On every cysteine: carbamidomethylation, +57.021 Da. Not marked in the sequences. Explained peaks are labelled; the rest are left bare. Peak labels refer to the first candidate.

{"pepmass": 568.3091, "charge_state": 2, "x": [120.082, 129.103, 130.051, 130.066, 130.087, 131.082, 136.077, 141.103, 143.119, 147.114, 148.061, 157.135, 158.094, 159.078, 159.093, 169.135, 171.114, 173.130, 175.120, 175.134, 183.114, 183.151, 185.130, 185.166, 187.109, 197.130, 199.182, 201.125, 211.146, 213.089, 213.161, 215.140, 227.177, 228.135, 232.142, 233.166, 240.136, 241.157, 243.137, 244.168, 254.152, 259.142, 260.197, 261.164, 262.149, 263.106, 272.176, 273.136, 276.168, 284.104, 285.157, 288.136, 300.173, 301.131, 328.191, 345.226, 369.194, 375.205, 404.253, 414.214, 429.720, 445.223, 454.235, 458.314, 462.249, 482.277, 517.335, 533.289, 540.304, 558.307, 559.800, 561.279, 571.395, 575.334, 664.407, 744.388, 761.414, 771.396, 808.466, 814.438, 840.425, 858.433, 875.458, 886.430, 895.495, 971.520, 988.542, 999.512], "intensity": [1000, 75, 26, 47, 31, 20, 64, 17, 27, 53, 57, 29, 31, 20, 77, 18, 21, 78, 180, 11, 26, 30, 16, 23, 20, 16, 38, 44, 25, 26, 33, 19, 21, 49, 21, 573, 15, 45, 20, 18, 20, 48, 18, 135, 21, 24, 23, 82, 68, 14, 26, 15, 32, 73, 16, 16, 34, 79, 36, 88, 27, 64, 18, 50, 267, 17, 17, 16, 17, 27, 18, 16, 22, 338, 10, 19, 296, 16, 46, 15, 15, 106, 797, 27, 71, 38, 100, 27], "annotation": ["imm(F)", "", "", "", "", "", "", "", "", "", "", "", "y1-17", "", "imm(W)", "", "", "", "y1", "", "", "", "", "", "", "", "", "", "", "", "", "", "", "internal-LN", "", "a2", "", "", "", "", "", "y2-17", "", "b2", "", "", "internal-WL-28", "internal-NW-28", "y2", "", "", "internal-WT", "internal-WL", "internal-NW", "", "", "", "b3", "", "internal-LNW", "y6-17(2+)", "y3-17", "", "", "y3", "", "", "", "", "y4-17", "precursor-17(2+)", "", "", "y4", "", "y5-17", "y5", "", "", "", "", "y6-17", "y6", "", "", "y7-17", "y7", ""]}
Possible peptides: {"FLNWLWTR": "near certain, 99%"}
Mods: none
Molecular formula: C57H78N14O11
Calculated monoisotopic mass: 1134.5974 Da
Mass error: +5.5 ppm
Intensity explained: 73%
Backbone bonds with an ion: 7 of 7
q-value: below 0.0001
From protein: Phosphoglycerate mutase-like protein 1 (At5g64460, Q9FGF0)
Taxon: Arabidopsis thaliana
Neutral mass: 1134.604 Da
Order not fixed by the main ion series: none

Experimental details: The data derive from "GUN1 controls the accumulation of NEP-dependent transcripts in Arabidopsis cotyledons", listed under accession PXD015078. Taxonomy: Arabidopsis thaliana. The sample: strain: Col-0; genotype: wild type; material: seedlings (cotyledons); treatment: lincomycin; time: 6 days after sowing; extract: soluble protein fraction. Digestion protease: trypsin. Measurements were performed with Q Exactive as the instrument.